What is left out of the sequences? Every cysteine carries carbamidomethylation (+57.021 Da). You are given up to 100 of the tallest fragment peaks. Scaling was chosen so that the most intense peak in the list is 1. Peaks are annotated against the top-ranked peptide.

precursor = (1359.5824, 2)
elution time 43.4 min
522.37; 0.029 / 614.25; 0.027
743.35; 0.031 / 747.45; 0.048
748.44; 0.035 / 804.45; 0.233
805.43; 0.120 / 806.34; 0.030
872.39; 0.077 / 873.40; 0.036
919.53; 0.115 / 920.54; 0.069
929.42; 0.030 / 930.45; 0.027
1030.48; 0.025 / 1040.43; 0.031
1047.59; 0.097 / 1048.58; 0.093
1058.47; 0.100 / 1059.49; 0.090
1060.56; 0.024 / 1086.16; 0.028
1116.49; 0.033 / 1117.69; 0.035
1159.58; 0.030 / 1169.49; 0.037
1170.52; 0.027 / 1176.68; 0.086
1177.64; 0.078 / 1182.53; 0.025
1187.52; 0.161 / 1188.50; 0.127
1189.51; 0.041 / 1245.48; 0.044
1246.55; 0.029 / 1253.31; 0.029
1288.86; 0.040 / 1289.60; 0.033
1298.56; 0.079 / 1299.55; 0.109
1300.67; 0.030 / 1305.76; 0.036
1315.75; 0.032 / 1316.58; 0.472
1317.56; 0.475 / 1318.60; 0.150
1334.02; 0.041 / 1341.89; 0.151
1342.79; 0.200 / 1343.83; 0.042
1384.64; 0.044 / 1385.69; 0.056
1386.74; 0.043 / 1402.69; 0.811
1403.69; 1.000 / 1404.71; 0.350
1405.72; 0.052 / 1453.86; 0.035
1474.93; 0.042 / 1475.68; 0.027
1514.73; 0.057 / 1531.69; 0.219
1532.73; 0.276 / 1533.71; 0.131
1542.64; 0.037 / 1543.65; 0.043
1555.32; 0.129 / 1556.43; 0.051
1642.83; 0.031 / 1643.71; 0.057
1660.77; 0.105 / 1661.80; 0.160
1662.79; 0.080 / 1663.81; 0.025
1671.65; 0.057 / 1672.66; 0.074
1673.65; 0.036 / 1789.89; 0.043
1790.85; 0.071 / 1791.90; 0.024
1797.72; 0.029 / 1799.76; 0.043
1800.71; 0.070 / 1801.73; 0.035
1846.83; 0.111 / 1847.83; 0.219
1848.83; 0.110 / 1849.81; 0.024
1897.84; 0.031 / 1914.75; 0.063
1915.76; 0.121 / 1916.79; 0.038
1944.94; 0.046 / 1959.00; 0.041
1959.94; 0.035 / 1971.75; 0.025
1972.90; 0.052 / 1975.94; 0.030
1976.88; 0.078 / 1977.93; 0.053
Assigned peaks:
mz,ion
522.37,y4
747.45,y6 +PQ
804.45,y7 +G
919.53,y8 +D
1047.59,y9 +Q
1176.68,y10 +E
1305.76,y11 +E
1402.69,y12 +P
1531.69,y13 +E
1660.77,y14 +E
1789.89,y15 +E
1846.83,y16 +G
1975.94,y17 +E
614.25,b7
743.35,b8 +E
872.39,b9 +E
929.42,b10 +G
1058.47,b11 +E
1187.52,b12 +E
1316.58,b13 +E
1542.64,b15 +PE
1671.65,b16 +E
1799.76,b17 +Q
1914.75,b18 +D
1971.75,b19 +G
1384.64,y12-H2O
1642.83,y14-H2O
1040.43,b11-H2O
1169.49,b12-H2O
1298.56,b13-H2O
1299.55,b13-NH3
805.43,y7+i
873.40,b9+i
920.54,y8+i
1170.52,b12-H2O+i
1177.64,y10+i
1188.50,b12+i
1300.67,b13-NH3+i
1317.56,b13+i
1543.65,b15+i
1672.66,b16+i
Top hit: AAAAAEEEEGEEEPEEQDGPQLFSR
Reliability: near certain
Next best: n/a
Formula: C112H168N30O49 | Calculated monoisotopic mass: 2717.1576 Da | Error: -2.7 ppm | Matched intensity: 47% | Cleavages seen: 14 of 24 | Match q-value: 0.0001 | Protein: Sec20 C-terminal domain-containing protein (CHLRE_02g090650v5, A0A2K3E180) | Residues: 1353-1377 | Measured neutral mass: 2717.150 Da | Stretches of unproven order: A1-E7, P20-Q21, L22-R25

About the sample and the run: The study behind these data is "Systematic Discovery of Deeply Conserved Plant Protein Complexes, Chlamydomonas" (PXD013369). The sample was sourced from Chlamydomonas reinhardtii. Proteins were subjected to digestion with trypsin. Acquired with CID fragmentation. The fragment scans are low resolution (about ±0.5 m/z).